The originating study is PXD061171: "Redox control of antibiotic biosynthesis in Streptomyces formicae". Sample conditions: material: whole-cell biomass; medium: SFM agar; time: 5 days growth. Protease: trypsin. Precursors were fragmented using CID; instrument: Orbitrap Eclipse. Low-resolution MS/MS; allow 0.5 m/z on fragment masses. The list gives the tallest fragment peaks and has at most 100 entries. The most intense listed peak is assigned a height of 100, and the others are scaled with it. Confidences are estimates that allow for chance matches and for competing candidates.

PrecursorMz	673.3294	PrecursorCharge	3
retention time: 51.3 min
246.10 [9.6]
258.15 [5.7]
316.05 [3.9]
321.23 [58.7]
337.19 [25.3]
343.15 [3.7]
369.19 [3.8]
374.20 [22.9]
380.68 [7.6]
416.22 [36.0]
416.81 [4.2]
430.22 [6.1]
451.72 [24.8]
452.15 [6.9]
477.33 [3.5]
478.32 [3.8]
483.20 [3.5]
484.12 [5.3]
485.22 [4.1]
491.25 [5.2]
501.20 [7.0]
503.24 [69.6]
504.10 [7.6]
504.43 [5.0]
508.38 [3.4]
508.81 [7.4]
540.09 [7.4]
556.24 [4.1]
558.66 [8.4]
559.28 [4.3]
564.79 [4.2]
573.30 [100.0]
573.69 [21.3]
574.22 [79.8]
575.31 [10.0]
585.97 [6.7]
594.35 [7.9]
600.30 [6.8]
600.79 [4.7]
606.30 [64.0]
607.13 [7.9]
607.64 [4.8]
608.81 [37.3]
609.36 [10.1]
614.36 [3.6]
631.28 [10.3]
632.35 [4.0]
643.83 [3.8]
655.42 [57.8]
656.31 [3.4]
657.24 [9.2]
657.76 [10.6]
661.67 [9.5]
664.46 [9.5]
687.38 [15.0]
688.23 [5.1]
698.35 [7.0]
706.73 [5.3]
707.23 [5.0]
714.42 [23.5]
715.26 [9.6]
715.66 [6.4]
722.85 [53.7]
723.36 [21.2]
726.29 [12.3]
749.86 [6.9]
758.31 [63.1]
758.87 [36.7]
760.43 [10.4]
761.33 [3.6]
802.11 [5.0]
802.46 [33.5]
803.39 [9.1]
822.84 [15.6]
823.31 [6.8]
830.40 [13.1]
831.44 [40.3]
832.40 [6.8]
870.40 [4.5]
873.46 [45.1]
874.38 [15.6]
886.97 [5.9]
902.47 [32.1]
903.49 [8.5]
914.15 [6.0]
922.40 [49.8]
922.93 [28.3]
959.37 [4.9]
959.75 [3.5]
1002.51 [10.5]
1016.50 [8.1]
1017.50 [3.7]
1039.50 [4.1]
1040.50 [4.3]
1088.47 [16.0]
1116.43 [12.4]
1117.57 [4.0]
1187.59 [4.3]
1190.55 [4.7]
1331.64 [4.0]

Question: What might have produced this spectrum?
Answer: (+304.21)-DADPGAANEADLAEQAR
How sure: firm

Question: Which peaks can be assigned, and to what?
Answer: 246.10 [y2], 374.20 [y3], 503.24 [y4], 687.38 [y6], 802.46 [y7], 873.46 [y8], 1002.51 [y9], 1116.43 [y10], 558.66 [y10^2], 1187.59 [y11], 594.35 [y11^2], 491.25 [b2], 606.30 [b3], 760.43 [b5], 831.44 [b6], 416.22 [b6^2], 902.47 [b7], 451.72 [b7^2], 1016.50 [b8], 508.81 [b8^2], 573.30 [b9^2], 608.81 [b10^2], 1331.64 [b11], 722.85 [b12^2], 758.31 [b13^2], 822.84 [b14^2], 886.97 [b15^2], 922.40 [b16^2], 556.24 [y5-H2O], 657.24 [b11-H2O^2], 504.10 [y4+i], 607.13 [b3+i], 688.23 [y6+i], 761.33 [b5+i], 803.39 [y7+i], 832.40 [b6+i], 874.38 [y8+i], 903.49 [b7+i], 1017.50 [b8+i], 1117.57 [y10+i]